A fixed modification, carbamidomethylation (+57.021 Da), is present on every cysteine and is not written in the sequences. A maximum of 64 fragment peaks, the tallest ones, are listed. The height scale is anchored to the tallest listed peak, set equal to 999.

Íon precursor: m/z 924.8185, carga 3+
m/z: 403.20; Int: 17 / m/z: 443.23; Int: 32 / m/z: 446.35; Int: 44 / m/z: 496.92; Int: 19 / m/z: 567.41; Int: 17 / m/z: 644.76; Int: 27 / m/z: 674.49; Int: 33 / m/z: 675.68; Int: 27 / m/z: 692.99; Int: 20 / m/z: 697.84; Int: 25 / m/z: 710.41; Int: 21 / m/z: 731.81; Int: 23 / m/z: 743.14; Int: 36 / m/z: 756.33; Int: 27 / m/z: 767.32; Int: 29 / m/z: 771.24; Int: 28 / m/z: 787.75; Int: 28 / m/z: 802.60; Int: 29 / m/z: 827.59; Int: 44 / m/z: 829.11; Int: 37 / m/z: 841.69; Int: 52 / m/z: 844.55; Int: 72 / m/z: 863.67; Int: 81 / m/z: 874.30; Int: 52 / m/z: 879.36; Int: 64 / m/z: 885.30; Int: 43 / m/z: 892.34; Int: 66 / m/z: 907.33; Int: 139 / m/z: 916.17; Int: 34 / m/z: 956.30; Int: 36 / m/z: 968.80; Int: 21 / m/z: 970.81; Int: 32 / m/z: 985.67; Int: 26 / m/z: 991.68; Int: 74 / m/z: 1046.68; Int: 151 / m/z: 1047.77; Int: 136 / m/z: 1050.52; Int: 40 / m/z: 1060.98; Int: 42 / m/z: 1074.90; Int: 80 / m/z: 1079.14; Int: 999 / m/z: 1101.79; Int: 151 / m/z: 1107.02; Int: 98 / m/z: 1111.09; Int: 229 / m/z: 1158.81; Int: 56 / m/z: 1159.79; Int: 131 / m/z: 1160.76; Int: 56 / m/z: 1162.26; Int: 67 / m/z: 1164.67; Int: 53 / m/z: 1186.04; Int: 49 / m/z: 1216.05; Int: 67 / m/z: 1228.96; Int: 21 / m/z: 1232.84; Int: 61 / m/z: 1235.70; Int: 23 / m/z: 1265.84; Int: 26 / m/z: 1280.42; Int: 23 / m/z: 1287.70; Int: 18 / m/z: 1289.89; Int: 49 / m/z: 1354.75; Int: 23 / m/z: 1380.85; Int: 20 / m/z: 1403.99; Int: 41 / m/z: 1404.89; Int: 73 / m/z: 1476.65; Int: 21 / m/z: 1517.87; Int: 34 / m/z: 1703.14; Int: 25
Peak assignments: nothing assigned
Best match: unidentified

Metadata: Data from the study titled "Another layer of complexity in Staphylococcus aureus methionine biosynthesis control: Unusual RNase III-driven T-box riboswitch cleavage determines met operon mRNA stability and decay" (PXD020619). Species: Staphylococcus aureus subsp. aureus str. Newman. Proteins were cut into peptides with trypsin. Fragment tolerance: 0.5 m/z.